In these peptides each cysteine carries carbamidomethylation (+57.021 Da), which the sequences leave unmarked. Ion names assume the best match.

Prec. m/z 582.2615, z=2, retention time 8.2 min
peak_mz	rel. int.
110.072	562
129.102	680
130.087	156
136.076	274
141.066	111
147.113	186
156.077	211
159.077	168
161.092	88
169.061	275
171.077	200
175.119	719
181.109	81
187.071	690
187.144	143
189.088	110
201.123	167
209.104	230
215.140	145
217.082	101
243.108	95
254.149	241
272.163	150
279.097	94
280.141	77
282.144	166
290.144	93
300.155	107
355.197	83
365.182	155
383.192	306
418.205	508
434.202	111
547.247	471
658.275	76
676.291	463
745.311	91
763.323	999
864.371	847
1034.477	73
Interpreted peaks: 175.12 y1+ +R; 290.14 y2+ +D; 418.21 y4+ +GA; 547.25 y5+ +E; 676.29 y6+ +Q(deam); 763.32 y7+ +S; 864.37 y8+ +T; 1034.48 y10+ +GL; 187.07 b2+ +EG; 300.16 b3+ +L; 658.28 y6-H2O+; 745.31 y7-H2O+; 169.06 b2-H2O+; 282.14 b3-H2O+; 383.19 b4-H2O+; 159.08 a2+; 272.16 a3+; 161.09 int(TS-CO); 171.08 int(TS-H2O); 187.14 int(LT-CO); 189.09 int(TS); 215.14 int(LT); 217.08 int(SQ(deam))
Leading candidate: EGLTSQ(deam)EGADR [near certain, 99%]
Calculated mass: 1162.5102 Da | Error: -1.5 ppm | Matched intensity: 67% | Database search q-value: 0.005 | Order not fixed by the main ion series: G8-A9

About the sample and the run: The peptides result from digestion with trypsin. Analysis was carried out on Q Exactive.